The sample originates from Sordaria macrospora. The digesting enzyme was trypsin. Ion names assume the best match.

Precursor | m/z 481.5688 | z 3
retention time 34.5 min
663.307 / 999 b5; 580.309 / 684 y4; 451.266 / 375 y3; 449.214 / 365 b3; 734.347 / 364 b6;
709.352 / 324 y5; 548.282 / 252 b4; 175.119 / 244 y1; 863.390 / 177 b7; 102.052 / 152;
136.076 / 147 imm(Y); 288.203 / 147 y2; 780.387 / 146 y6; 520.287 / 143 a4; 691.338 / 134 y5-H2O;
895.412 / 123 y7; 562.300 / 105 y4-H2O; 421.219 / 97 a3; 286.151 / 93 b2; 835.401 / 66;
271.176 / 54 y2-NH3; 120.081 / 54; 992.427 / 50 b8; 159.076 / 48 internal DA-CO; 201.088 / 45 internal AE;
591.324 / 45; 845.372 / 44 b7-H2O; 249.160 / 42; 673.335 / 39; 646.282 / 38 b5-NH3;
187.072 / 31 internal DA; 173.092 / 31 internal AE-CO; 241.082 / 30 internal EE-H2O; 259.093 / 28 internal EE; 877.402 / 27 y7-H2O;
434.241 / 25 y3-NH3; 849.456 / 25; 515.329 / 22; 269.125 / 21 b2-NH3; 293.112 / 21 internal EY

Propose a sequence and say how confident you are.
REYVDAEEYIR (99%)